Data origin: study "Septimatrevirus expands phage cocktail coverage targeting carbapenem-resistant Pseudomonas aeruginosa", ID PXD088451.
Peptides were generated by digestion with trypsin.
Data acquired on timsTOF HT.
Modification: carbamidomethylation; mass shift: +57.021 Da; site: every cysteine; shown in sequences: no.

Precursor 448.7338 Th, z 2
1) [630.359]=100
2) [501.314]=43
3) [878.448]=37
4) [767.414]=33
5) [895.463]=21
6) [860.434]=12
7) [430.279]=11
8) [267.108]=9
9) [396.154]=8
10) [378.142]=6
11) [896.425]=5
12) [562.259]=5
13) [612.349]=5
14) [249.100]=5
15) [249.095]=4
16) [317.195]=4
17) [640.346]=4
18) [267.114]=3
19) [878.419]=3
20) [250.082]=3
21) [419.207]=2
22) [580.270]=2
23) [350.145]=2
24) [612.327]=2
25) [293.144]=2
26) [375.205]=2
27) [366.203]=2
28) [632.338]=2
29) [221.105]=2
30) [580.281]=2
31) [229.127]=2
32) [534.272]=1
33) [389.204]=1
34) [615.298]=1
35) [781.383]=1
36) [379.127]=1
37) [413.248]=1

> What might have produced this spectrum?
EHEALAAR
Match confidence: high
Close rivals: none

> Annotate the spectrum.
317.195 -> y3, 430.279 -> y4, 501.314 -> y5, 630.359 -> y6, 767.414 -> y7, 267.108 -> b2, 396.154 -> b3, 580.270 -> b5, 229.127 -> y2-NH3, 413.248 -> y4-NH3, 612.349 -> y6-H2O, 375.205 -> y7-H2O²⁺, 249.100 -> b2-H2O, 378.142 -> b3-H2O, 562.259 -> b5-H2O

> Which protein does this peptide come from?
Uncharacterized protein (A0A6M4B7S3, Pseudomonas phage), residues 35 to 42.

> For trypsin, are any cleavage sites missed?
Missed cleavages: none.

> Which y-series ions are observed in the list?
y3, y4, y5, y6 and y7.